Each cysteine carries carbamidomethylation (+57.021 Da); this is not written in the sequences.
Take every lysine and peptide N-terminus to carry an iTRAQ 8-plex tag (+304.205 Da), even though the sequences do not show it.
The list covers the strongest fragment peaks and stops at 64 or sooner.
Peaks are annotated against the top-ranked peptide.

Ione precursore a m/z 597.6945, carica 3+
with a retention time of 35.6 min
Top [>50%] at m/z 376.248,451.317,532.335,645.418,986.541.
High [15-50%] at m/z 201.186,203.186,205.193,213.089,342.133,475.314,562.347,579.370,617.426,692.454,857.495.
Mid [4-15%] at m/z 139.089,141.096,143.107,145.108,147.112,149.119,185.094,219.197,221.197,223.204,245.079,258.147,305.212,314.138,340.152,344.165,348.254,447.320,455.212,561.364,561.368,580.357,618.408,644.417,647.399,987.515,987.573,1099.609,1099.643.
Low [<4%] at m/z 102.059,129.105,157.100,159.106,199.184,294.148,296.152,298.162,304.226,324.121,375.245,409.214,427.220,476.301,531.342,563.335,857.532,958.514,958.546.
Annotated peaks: y1 +K 451.317 | y2 +Q 579.370 | y3 +I 692.454 | b1 +A 376.248 | b2 +V 475.314 | b3 +G 532.335 | b4 +L 645.418 | b6 +PD 857.495 | b7 +E 986.541 | b8 +L 1099.609 | y2-H2O 561.364 | y2-NH3 562.347 | a1 348.254 | a2 447.320 | a4 617.426 | a7 958.546 | int LPDE 455.212 | cleaved tag 305.212
Peptide matches:
* AVGLPDELIQK (0.99)
Modifications: only the fixed ones
Chemical formula: C67[13C]14H139N19[15N]2O23
Calculated mass: 1790.0763 Da
Mass error: -8.2 ppm
Matched intensity: 65%
Bonds covered: 9 of 10
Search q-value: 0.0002
Taxon: Felis catus
Observed mass: 1790.062 Da
Order taken from the database: P5-D6

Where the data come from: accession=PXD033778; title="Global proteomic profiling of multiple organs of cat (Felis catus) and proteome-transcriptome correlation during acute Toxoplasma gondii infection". Sample organism: Felis catus. Conditions of this sample: time: 7 days post-infection. The peptides result from digestion with trypsin. Which instrument? TripleTOF 5600.